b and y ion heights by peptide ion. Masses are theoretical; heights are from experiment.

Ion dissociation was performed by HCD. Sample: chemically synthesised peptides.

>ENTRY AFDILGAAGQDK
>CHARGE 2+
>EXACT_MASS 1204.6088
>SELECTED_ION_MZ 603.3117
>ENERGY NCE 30
Peak	MZ	Intensity	Annotation
1	147.113	13	y1+
2	219.113	19	b2+
3	334.140	84	b3+
4	447.220	39	y4+
5	447.224	39	b4+
6	518.257	19	y5+
7	560.308	4	b5+
8	589.294	14	y6+
9	646.315	100	y7+
10	759.400	66	y8+
11	759.404	66	b8+
12	872.484	15	y9+
13	987.511	33	y10+

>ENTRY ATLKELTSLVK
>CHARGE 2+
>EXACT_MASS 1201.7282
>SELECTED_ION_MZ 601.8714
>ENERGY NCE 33
Peak	MZ	Intensity	Annotation
1	147.113	70	y1+
2	173.092	25	b2+
3	246.181	42	y2+
4	286.176	1	b3+
5	359.265	8	y3+
6	379.226	1	b7++
7	422.742	1	b8++
8	446.297	16	y4+
9	459.287	46	y8++
10	479.284	1	b9++
11	515.829	36	y9++
12	543.314	19	b5+
13	547.345	24	y5+
14	566.353	29	y10++
15	656.398	12	b6+
16	660.429	38	y6+
17	757.445	7	b7+
18	789.472	100	y7+
19	844.477	25	b8+
20	917.567	59	y8+
21	957.562	17	b9+
22	1030.651	21	y9+
23	1056.630	6	b10+
24	1131.698	1	y10+

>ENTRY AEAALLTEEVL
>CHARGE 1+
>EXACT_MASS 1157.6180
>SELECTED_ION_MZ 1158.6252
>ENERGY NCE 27
Peak	MZ	Intensity	Annotation
1	201.087	12	b2+
2	272.124	25	b3+
3	343.161	47	b4+
4	456.245	100	b5+
5	569.329	86	b6+
6	670.377	51	b7+
7	799.420	43	b8+
8	928.462	95	b9+
9	1027.531	47	b10+